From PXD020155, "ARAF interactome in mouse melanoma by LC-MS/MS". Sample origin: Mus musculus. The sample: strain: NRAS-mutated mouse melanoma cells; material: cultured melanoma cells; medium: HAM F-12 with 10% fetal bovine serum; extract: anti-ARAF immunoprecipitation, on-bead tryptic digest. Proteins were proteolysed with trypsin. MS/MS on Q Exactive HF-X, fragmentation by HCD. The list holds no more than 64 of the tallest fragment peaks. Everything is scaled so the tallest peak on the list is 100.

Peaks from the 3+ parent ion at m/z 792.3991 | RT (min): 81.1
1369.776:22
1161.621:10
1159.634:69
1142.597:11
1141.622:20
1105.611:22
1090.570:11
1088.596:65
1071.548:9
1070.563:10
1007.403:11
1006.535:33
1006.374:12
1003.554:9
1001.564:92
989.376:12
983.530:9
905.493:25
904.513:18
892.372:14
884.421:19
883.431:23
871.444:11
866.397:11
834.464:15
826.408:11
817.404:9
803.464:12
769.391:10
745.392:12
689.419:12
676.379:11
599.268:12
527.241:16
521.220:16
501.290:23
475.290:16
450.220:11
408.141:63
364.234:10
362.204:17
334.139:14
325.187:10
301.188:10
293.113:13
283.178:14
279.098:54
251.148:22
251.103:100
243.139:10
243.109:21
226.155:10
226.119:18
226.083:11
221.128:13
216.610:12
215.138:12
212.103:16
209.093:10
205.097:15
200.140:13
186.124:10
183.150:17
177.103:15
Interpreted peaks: 362.204 is y4, 475.290 is y5 +L, 689.419 is y7 +TL, 803.464 is y8 +N, 904.513 is y9 +T, 1001.564 is y10 +P, 501.290 is y10^2, 1088.596 is y11 +S, 1159.634 is y12 +A, 1369.776 is y14 +PL, 279.098 is b2 +DY, 408.141 is b3 +E, 521.220 is b4 +I, 892.372 is b7 +ENQ, 200.140 is y2-18, 1141.622 is y12-18, 1142.597 is y12-17, 676.379 is y14-18^2, 251.103 is a2, 212.103 is internal NP, 215.138 is internal TL, 243.109 is internal NQ, 293.113 is internal YE, 325.187 is internal NPL
Match: DYEIENQNPLASPTNTLLGSAK (confidence 99%)
Modifications: none | Chemical formula: C102H163N27O38 | Theoretical neutral mass: 2374.1652 Da | Intensity explained: 57% | Bond coverage: 13 of 21 | Neutral mass: 2374.175 Da | Order not shown by the fragments: D1-Y2, E5-Q7, P9-L10, T16-L17, G19-K22